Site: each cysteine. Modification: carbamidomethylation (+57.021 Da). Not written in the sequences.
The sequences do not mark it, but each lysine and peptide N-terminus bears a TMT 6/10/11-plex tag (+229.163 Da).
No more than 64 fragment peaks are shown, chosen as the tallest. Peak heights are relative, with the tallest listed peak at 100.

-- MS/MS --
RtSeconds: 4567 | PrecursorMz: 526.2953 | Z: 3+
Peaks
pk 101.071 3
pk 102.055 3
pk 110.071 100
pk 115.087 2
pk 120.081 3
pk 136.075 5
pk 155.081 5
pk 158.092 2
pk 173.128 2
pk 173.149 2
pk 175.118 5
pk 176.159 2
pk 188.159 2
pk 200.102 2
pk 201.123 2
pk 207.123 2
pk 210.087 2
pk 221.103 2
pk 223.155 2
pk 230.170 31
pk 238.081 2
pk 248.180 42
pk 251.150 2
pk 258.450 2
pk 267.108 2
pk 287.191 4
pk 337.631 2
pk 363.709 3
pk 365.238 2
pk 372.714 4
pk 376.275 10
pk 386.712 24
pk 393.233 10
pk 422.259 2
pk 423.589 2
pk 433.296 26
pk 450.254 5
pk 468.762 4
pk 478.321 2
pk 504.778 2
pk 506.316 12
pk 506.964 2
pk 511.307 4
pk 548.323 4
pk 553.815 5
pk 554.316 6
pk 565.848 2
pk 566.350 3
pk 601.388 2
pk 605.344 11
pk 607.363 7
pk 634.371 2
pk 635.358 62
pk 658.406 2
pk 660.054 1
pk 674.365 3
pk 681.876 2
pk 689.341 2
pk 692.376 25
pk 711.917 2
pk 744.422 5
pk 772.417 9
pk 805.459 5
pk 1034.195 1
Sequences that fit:
* YLEHLSGDGK [0.99]
Formula: C65[13C]8H115N15[15N]2O21
Monoisotopic mass: 1575.8663 Da
Backbone bonds with an ion: 9 of 9
Protein: ATP-dependent 6-phosphofructokinase, platelet type (Pfkp, Q9WUA3)
Location: 15-24
Taxon: Mus musculus
Precursor neutral mass: 1575.864 Da
Explained peaks: 376.275 is y1, 433.296 is y2, 548.323 is y3, 605.344 is y4, 692.376 is y5, 805.459 is y6, 393.233 is b1, 506.316 is b2, 635.358 is b3, 772.417 is b4, 386.712 is b4++, 674.365 is y5-H2O, 365.238 is a1, 478.321 is a2, 607.363 is a3, 744.422 is a4, 173.128 is int LS-CO, 201.123 is int LS, 223.155 is int HL-CO, 251.150 is int HL, 267.108 is int EH, 102.055 is Imm-E, 110.071 is Imm-H, 136.075 is Imm-Y, 230.170 is cleaved tag

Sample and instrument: Species: Mus musculus. Conditions of this sample: material: primary lung fibroblasts; tmt channels: control, hypoosmotic, hyperosmotic, low temperature, high temperature (duplicates) mixed in one run. Cleavage enzyme: trypsin. The mass spectrometer used was Q Exactive, with HCD as the fragmentation method.